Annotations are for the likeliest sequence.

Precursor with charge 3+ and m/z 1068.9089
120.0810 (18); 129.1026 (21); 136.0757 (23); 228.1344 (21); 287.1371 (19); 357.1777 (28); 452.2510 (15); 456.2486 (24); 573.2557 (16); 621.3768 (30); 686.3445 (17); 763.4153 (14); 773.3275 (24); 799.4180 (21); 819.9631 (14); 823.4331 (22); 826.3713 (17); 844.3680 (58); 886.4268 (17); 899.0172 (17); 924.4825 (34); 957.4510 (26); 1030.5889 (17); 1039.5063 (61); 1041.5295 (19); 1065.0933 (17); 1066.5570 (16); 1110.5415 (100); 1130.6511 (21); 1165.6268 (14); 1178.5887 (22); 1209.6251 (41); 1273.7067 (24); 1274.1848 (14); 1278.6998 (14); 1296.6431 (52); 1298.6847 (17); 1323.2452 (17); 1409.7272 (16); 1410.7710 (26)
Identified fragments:
136.0757,imm Y
228.1344,b_2
357.1777,b_3
456.2486,b_4
621.3768,y_5
686.3445,b_6
799.4180,b_7
823.4331,y_7
924.4825,y_8
1039.5063,y_9
1041.5295,b_9
1110.5415,y_10
1209.6251,y_11
1296.6431,y_12
1409.7272,y_13
1410.7710,b_13
Call: LNEVTEILEKAGINISALSVADTSDYGILR
Confidence in the match: 99%
Other contenders: none close
Mods: none
Formula: C140H234N36O49
Matched intensity: 53%
Cleavages seen: 15 of 29
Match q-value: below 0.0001
Protein: Acetohydroxyacid synthase small subunit Related (MMP0716, Q6LZB3)
Protein positions: 17-46
Protein's organism: Methanococcus maripaludis

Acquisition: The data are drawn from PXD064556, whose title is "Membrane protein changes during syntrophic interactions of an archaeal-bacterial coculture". The study covers Nitratidesulfovibrio vulgaris str. Hildenborough and Methanococcus maripaludis S2. Sample details: treatment: monoculture; material: whole cells; medium: CCMA medium, anaerobic, 37 °C; time: stationary phase. Protease: trypsin. How were the spectra acquired? On Orbitrap Exploris 480, using HCD.